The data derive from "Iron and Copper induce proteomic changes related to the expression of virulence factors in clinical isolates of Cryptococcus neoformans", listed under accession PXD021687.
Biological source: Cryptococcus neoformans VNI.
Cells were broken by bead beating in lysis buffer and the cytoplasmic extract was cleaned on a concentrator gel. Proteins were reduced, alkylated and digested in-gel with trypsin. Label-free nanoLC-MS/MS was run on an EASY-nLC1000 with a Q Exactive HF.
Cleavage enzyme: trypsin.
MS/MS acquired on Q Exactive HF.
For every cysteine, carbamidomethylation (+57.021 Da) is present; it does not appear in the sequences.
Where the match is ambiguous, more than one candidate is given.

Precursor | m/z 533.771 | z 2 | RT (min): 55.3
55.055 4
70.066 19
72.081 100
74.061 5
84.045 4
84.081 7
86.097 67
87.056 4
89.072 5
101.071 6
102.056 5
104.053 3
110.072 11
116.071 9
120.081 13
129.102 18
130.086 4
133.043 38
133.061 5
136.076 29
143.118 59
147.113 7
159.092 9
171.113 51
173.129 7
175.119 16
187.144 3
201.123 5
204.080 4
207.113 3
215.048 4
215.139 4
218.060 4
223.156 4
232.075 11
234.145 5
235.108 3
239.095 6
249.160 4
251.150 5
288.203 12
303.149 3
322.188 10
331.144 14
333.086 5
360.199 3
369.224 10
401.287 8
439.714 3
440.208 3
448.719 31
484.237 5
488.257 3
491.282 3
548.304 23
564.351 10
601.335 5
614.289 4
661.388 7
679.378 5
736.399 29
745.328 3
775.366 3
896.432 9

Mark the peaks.
72.081 is imm. V; 86.097 is imm. L/I; 133.043 is imm. C(cam); 136.076 is imm. Y; 143.118 is a2; 171.113 is b2; 175.119 is y1; 204.080 is int AC-CO; 218.060 is int CG; 232.075 is int AC; 288.203 is y2; 303.149 is a3; 331.144 is b3; 333.086 is int CGD; 401.287 is y3; 439.714 is y7-H2O++; 440.208 is y7-NH3++; 448.719 is y7++; 484.237 is y8++; 564.351 is y4; 679.378 is y5; 736.399 is y6; 896.432 is y7

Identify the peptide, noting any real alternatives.
VACGDYILR
ID confidence: 0.99
Lower-ranked matches: none close

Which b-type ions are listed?
b2 and b3.